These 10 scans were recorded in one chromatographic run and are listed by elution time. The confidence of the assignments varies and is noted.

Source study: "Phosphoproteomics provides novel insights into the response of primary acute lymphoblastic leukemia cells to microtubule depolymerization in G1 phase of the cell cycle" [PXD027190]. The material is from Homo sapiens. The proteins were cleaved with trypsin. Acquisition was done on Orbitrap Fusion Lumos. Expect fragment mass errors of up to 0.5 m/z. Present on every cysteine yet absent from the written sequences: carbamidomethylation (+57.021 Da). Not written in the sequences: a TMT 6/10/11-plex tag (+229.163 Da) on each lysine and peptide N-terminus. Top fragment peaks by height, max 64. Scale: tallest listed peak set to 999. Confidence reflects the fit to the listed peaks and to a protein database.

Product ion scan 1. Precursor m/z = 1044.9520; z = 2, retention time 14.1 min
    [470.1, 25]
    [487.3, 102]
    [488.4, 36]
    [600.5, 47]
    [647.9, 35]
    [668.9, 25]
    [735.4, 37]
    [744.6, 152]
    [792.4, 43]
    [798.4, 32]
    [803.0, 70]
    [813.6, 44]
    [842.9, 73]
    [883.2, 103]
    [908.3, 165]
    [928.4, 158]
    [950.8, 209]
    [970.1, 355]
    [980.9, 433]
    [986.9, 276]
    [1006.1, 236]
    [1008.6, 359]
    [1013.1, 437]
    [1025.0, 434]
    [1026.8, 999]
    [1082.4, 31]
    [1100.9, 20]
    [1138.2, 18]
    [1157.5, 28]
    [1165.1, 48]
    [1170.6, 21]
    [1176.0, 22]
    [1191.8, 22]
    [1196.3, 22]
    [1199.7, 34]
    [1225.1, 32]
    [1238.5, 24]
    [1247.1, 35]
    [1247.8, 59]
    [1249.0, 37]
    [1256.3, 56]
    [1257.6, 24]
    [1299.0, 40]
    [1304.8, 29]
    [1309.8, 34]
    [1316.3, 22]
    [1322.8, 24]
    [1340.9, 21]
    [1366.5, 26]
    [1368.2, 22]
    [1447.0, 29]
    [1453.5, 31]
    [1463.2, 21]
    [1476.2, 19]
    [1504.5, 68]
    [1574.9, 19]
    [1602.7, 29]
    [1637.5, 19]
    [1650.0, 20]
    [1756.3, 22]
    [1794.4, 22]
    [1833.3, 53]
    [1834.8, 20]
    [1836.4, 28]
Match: GGGSCSGSAGGGGS(+79.97)GSLPSQR (confidence 70%) / GGGSCSGSAGGGGSGS(+79.97)LPSQR (confidence 25%)
Too few site-determining ions to place the modification firmly.
Source protein: Protein CASC3 (CASC3, O15234)
Ion assignments, taking the likeliest candidate: 487.3 y(4) | 600.5 y(5) | 735.4 b(6) | 744.6 y(7) | 792.4 b(7) | 813.6 y(8)-H3PO4 | 950.8 b(9) | 1082.4 y(11) | 1199.7 y(14)-H3PO4 | 1247.8 b(14)-H3PO4 | 1249.0 b(14)-H3PO4 iso1 | 1304.8 b(15)-H3PO4 | 1602.7 b(17)

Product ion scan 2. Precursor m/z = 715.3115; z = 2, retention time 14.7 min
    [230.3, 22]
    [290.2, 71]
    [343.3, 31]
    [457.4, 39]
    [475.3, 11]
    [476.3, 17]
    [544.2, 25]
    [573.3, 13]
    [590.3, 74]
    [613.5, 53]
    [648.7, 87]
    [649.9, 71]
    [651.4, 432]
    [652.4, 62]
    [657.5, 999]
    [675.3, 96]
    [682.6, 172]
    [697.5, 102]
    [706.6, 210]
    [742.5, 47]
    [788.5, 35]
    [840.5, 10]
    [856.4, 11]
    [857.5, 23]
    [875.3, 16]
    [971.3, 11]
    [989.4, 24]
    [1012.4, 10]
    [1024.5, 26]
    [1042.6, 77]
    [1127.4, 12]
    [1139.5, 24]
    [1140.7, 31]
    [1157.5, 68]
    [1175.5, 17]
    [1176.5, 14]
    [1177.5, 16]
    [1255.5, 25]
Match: LNSS(+79.97)ENGEDR (confidence 85%) / LNS(+79.97)SENGEDR (confidence 10%)
Too few site-determining ions to place the modification firmly.
Calculated monoisotopic mass: 1428.6085 Da; Mass error: -0.0 ppm; Explained intensity: 27%; Source protein: Arginine/serine-rich coiled-coil protein 2 (RSRC2, Q7L4I2); Order not shown by the fragments: S3-E5, G7-E8
Ion assignments, taking the likeliest candidate: 290.2 y(2) | 343.3 b(1) | 457.4 b(2) | 476.3 y(4) | 573.3 y(5)-NH3 | 590.3 y(5) | 613.5 b(4)-H3PO4 | 706.6 p-H2O++ | 742.5 b(5)-H3PO4 | 788.5 y(7)-H3PO4 | 856.4 b(6)-H3PO4 | 875.3 y(8)-H3PO4 | 989.4 y(9)-H3PO4 | 1042.6 b(8)-H3PO4 | 1140.7 b(8) | 1157.5 b(9)-H3PO4 | 1255.5 b(9)

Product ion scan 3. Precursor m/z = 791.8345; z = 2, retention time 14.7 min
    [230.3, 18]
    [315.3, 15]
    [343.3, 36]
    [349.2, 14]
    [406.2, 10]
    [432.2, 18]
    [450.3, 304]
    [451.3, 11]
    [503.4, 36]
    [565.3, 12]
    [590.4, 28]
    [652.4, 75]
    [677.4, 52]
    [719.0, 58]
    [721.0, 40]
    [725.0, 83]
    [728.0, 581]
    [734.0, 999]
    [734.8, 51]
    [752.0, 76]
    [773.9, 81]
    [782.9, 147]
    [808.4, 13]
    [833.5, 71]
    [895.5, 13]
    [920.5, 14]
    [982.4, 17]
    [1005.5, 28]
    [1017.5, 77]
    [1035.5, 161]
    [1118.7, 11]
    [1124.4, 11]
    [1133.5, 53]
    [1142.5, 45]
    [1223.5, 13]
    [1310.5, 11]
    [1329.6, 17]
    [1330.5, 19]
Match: LCSSSS(+79.97)SDTSSR (confidence 65%) / LCSSS(+79.97)SSDTSSR (confidence 30%)
Too few site-determining ions to place the modification firmly.
Source protein: Zinc finger C3HC-type protein 1 (ZC3HC1, Q86WB0)
Ion assignments, taking the likeliest candidate: 315.3 a(1) | 343.3 b(1) | 349.2 y(3) | 450.3 y(4) | 451.3 y(4) iso1 | 503.4 b(2) | 590.4 b(3) | 652.4 y(6) | 677.4 b(4) | 782.9 p-H2O++ | 808.4 y(8)-H3PO4 | 833.5 b(6)-H3PO4 | 895.5 y(9)-H3PO4 | 920.5 b(7)-H3PO4 | 1035.5 b(8)-H3PO4 | 1133.5 b(8) | 1142.5 y(11)-H3PO4

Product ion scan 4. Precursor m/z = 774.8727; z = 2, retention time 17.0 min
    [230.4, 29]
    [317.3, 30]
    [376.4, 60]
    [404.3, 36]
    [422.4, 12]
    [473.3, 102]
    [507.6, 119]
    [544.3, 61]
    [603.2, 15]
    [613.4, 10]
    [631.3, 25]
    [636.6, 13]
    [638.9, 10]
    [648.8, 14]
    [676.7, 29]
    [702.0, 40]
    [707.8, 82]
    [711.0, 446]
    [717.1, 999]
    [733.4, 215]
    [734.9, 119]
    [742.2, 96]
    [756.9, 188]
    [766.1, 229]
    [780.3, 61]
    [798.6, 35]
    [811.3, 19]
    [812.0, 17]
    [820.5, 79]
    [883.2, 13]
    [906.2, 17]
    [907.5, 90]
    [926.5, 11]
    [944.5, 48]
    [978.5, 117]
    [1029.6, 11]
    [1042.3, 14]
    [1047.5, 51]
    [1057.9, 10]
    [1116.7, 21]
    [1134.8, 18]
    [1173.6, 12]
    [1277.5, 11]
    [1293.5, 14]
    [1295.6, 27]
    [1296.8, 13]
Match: SSS(+79.97)ASSPEMK (confidence 95%)
Calculated monoisotopic mass: 1547.7308 Da; Mass error: +0.0 ppm; Explained intensity: 34%; Source protein: Serine/arginine repetitive matrix protein 2 (SRRM2, Q9UQ35); Order not shown by the fragments: P7-E8
Ion assignments: 317.3 b(1) | 376.4 y(1) | 404.3 b(2) | 473.3 b(3)-H3PO4 | 507.6 y(2) | 544.3 b(4)-H3PO4 | 631.3 b(5)-H3PO4 | 733.4 y(4) | 766.1 p-H2O++ | 820.5 y(5) | 907.5 y(6) | 944.5 b(8)-H3PO4 | 978.5 y(7) | 1047.5 y(8)-H3PO4

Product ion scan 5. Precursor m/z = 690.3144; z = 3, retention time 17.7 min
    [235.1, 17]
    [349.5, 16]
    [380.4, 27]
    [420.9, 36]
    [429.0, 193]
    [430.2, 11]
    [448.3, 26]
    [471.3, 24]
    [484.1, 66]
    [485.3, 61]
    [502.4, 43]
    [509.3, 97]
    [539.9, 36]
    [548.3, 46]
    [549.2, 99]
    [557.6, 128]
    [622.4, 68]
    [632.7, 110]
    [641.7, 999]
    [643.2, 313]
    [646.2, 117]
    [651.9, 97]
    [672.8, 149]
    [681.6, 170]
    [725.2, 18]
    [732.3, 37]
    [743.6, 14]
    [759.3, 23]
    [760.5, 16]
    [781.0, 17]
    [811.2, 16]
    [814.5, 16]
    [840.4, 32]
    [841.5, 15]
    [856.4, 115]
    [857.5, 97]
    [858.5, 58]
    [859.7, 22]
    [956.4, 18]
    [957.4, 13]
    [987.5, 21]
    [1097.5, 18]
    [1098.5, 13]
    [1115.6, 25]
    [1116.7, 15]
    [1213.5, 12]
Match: NSATS(+79.97)ADEQPHIGNYR (confidence 60%) / NS(+79.97)ATSADEQPHIGNYR (confidence 20%) / NSAT(+79.97)SADEQPHIGNYR (confidence 15%)
Too few site-determining ions to place the modification firmly.
Source protein: Serine/threonine-protein kinase MARK2 (MARK2, Q7KZI7)
Ion assignments, taking the likeliest candidate: 380.4 y(6)++ | 429.0 y(7)++ | 502.4 b(3) | 509.3 y(4) | 548.3 y(9)-H2O++ | 557.6 y(9)++ | 622.4 y(5) | 641.7 y(11)-H2O++ | 732.3 b(12)-H3PO4++ | 759.3 y(6) | 856.4 y(7) | 987.5 b(8)-H3PO4 | 1115.6 b(9)-H3PO4 | 1116.7 b(9)-H3PO4 iso1

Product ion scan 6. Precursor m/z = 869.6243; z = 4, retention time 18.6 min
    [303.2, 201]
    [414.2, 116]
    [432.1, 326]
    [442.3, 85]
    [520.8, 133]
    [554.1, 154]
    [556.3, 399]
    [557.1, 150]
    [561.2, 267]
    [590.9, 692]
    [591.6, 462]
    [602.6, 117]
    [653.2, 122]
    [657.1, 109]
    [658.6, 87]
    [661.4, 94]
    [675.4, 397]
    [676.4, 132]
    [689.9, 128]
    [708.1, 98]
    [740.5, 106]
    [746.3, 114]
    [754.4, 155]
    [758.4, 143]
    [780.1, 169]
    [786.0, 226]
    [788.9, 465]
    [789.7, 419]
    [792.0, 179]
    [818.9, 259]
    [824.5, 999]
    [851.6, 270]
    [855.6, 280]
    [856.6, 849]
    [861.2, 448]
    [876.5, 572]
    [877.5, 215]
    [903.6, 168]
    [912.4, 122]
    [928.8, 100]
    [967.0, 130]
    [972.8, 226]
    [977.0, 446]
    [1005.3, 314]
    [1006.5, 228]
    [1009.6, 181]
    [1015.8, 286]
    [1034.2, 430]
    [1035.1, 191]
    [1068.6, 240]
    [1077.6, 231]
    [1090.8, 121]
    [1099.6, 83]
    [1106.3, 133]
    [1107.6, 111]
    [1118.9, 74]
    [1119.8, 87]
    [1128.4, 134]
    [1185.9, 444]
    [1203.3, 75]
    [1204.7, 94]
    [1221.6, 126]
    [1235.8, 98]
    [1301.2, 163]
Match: LVPSEREAS(+79.97)PSNSCQDSTDTESNNEEQR (confidence 90%)
Calculated monoisotopic mass: 3474.4681 Da; Mass error: -0.0 ppm; Explained intensity: 42%; Source protein: DNA-binding protein Ikaros (IKZF1, Q13422); Order not shown by the fragments: L1-V2, P3-E7, P10-N12, S13-C14, Q15-D16, S22-N23, Q27-R28
Ion assignments: 303.2 y(2) | 414.2 a(2) or y(3)-H2O | 432.1 y(3) | 442.3 b(2) | 520.8 b(7)++ | 556.3 b(8)++ | 561.2 y(4) | 590.9 b(9)-H3PO4++ | 675.4 y(5) | 676.4 y(5) iso1 | 788.9 b(12)++ | 876.5 y(7) | 877.5 y(7) iso1 | 912.4 b(14)++ | 1005.3 y(8) | 1006.5 y(8) iso1 | 1034.2 b(16)++ | 1077.6 b(17)++ | 1099.6 y(19)++ | 1106.3 y(9) | 1118.9 b(18)-H2O++ | 1128.4 b(18)++ | 1185.9 b(19)++ | 1203.3 y(10)-H2O | 1221.6 y(10)

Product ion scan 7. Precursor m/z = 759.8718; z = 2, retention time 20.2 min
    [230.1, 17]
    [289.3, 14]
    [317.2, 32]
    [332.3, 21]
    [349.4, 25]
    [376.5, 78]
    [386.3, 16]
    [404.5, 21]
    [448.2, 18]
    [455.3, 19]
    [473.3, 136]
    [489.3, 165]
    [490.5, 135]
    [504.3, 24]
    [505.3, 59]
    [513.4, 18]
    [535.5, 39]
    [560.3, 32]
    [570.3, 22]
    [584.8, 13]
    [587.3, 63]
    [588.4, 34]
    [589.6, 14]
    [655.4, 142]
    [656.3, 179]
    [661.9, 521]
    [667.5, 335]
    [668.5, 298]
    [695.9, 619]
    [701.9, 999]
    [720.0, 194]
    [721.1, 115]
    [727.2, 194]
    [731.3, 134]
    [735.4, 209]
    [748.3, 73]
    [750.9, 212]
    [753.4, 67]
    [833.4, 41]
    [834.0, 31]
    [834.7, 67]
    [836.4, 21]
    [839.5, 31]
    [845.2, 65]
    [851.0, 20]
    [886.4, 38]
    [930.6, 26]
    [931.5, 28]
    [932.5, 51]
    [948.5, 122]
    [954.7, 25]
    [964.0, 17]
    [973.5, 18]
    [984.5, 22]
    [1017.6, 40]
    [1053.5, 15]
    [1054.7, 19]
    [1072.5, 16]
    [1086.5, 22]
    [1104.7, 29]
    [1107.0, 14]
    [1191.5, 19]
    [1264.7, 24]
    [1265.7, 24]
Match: SSS(+79.97)SVGGLSVSSR (confidence 60%) / SSSS(+79.97)VGGLSVSSR (confidence 15%) / SS(+79.97)SSVGGLSVSSR (confidence 10%)
Too few site-determining ions to place the modification firmly.
Source protein: Dedicator of cytokinesis protein 2 (DOCK2, Q92608)
Ion assignments, taking the likeliest candidate: 289.3 a(1) | 317.2 b(1) | 332.3 y(3)-NH3 | 473.3 b(3)-H3PO4 | 535.5 y(5) | 560.3 b(4)-H3PO4 | 750.9 p-H2O++ | 886.4 b(8)-H3PO4 | 930.6 y(10)-H2O | 931.5 y(10)-NH3 | 948.5 y(10) | 973.5 b(9)-H3PO4 | 984.5 b(8) | 1017.6 y(11)-H3PO4 | 1053.5 b(9)-H2O | 1072.5 b(10)-H3PO4 | 1104.7 y(12)-H3PO4

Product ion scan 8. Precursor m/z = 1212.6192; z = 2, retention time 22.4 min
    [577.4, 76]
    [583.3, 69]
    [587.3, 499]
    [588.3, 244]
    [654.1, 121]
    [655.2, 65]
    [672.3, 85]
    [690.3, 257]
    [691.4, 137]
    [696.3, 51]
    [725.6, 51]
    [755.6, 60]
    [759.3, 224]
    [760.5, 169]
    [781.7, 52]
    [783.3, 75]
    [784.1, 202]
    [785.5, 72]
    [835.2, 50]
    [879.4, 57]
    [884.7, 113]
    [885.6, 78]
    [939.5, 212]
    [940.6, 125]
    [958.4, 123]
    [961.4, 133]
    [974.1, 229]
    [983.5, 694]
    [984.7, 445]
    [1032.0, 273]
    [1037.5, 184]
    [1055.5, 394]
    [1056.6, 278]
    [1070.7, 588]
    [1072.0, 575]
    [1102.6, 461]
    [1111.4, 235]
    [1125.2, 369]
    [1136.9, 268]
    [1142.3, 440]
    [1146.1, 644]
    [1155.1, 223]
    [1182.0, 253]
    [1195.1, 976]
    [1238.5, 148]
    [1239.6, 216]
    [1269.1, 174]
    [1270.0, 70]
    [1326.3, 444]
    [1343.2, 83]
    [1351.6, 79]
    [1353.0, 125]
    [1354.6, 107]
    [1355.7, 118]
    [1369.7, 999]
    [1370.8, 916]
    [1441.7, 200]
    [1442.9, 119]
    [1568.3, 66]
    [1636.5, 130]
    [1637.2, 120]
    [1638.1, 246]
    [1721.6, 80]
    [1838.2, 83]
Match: KPVTVSPTTPTS(+79.97)PTEGEAS (confidence 90%) / KPVTVSPTTPTSPT(+79.97)EGEAS (confidence 10%)
Too few site-determining ions to place the modification firmly.
Calculated monoisotopic mass: 2423.2238 Da; Mass error: -0.0 ppm; Explained intensity: 39%; Source protein: Cytoplasmic dynein 1 light intermediate chain 1 (DYNC1LI1, Q9Y6G9); Order not shown by the fragments: P2-V3, P7-T9, T11-S12, P13-S19
Ion assignments, taking the likeliest candidate: 587.3 b(1) | 588.3 b(1) iso1 | 672.3 y(7)-H2O | 690.3 y(7) | 691.4 y(7) iso1 | 755.6 a(3) | 759.3 y(8)-H3PO4 | 783.3 b(3) | 884.7 b(4) | 885.6 b(4) iso1 | 958.4 y(9) | 983.5 b(5) | 1055.5 y(10) | 1056.6 y(10) iso1 | 1070.7 b(6) | 1354.6 y(13) | 1369.7 b(9) | 1370.8 b(9) iso1 | 1441.7 y(14)

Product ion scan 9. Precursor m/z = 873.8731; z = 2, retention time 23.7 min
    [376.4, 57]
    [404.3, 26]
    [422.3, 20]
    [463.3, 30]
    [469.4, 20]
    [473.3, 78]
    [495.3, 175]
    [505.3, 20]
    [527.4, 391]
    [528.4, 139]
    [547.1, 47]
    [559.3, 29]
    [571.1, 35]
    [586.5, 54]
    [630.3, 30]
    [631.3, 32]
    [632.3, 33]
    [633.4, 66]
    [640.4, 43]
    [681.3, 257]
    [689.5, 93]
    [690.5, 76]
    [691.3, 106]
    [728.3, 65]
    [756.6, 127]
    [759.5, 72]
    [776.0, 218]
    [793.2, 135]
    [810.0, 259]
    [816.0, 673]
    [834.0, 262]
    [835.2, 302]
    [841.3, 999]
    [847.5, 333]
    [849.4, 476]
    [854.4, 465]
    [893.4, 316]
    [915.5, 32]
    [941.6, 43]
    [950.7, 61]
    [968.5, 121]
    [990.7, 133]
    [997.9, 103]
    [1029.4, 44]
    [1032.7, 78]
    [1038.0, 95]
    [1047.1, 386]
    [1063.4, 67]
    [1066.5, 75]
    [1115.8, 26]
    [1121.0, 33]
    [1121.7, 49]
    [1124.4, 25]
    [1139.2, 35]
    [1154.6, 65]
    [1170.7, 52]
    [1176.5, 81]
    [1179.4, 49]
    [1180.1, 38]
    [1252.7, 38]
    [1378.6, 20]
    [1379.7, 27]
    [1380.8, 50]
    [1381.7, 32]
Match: SSS(+79.97)LGIPDADCCR (confidence 75%) / SS(+79.97)SLGIPDADCCR (confidence 10%) / S(+79.97)SSLGIPDADCCR (confidence 10%)
Too few site-determining ions to place the modification firmly.
Source protein: Mitogen-activated protein kinase kinase kinase kinase 1 (MAP4K1, Q92918)
Ion assignments, taking the likeliest candidate: 376.4 a(2) | 404.3 b(2) | 473.3 b(3)-H3PO4 | 495.3 y(3) | 586.5 b(4)-H3PO4 | 681.3 y(5) | 756.6 b(6)-H3PO4 | 854.4 b(6) | 893.4 y(7) | 968.5 b(8)-H3PO4 | 1063.4 y(9) | 1066.5 b(8) | 1154.6 b(10)-H3PO4 | 1176.5 y(10) | 1252.7 b(10)

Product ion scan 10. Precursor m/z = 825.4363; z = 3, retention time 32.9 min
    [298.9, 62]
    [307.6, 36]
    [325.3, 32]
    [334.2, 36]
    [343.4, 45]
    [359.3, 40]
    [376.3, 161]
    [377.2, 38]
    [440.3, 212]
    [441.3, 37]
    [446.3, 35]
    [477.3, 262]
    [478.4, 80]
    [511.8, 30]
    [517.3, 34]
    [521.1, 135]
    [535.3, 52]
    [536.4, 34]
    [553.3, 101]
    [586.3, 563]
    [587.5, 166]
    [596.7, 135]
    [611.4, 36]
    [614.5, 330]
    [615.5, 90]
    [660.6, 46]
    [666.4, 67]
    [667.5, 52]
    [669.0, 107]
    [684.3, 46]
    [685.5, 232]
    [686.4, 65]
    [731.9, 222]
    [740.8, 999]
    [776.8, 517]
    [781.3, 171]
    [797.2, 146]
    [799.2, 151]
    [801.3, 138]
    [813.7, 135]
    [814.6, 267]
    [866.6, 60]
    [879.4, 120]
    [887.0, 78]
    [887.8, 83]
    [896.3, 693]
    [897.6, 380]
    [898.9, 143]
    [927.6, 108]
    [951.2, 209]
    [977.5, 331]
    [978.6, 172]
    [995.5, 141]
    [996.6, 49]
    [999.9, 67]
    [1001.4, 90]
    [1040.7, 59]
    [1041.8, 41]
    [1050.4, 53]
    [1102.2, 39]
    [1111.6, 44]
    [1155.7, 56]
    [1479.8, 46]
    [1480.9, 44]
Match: ESAS(+79.97)PTIPNLDLLEAHTK (confidence 95%)
Calculated monoisotopic mass: 2473.2871 Da; Mass error: -0.0 ppm; Explained intensity: 64%; Source protein: Lysine-specific demethylase PHF2 (PHF2, O75151); Order not shown by the fragments: E1-S2, P8-L10
Ion assignments: 307.6 y(3)++ | 343.4 y(4)++ | 376.3 y(1) | 377.2 y(1) iso1 | 446.3 b(2) | 477.3 y(2) | 478.4 y(2) iso1 | 517.3 b(3) | 521.1 y(7)++ | 586.3 b(4)-H3PO4 | 587.5 b(4)-H3PO4 iso1 | 611.4 b(10)-H3PO4++ | 614.5 y(3) | 615.5 y(3) iso1 | 660.6 b(10)++ | 669.0 b(11)-H3PO4++ | 684.3 b(4) | 685.5 y(4) | 686.4 y(4) iso1 | 740.8 y(11)++ | 781.3 b(5) | 797.2 y(12)++ | 814.6 y(5) | 896.3 y(14)++ | 927.6 y(6) | 977.5 b(7)-H2O | 978.6 b(7)-H2O iso1 | 995.5 b(7) | 996.6 b(7) iso1 | 1001.4 b(17)-H3PO4++ | 1040.7 y(7) | 1041.8 y(7) iso1 | 1155.7 y(8) | 1479.8 y(11) | 1480.9 y(11) iso1